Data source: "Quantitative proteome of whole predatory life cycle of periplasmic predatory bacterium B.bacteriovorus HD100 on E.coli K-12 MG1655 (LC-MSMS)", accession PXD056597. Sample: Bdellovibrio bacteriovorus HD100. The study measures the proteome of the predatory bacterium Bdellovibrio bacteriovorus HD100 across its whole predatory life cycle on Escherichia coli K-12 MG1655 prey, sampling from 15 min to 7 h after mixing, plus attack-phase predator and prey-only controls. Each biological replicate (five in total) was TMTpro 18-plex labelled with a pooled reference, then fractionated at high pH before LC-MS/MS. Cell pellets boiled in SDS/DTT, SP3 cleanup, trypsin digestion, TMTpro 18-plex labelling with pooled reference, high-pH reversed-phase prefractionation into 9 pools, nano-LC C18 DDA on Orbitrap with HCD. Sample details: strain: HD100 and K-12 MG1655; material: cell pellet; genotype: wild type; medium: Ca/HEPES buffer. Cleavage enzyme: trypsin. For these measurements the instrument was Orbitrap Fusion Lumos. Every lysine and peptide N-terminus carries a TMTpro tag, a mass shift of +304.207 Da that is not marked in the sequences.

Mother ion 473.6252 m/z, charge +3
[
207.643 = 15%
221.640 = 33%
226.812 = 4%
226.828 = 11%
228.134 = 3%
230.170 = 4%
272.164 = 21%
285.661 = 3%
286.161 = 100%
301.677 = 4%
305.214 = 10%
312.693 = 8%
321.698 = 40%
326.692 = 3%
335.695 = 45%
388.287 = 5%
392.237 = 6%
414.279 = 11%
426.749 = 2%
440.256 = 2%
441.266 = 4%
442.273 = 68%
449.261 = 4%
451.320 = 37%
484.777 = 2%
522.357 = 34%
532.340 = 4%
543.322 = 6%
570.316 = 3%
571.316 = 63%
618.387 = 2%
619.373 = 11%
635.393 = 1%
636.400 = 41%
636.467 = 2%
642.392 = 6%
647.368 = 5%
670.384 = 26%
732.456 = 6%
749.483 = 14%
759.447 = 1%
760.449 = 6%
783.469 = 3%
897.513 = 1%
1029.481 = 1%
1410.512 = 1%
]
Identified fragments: y1 451.320, y2 522.357, y3 636.400, y4 749.483, b1 442.273, b1^2 221.640, b2 571.316, b2^2 286.161, b3 670.384, b3^2 335.695, b4 783.469, b4^2 392.237, b5 897.513, b5^2 449.261, b6^2 484.777, y3-H2O 618.387, y3-NH3 619.373, y4-NH3 732.456, b3-H2O^2 326.692, b5-H2O^2 440.256, a1 414.279, a2 543.322, a3 642.392, internal-LN 228.134, intact tag 305.214
Proposed sequence: HEVLNAK [high]
Formula: C51[13C]14H109N13[15N]4O17
Error: -0.1 ppm
Matched intensity: 79%
Bonds covered: 6 of 6
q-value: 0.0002
From protein: Protein translocase subunit SecA (secA, Q6MR29)
Position in protein: 458-464
Organism: Bdellovibrio bacteriovorus
Residues the ladder does not order: none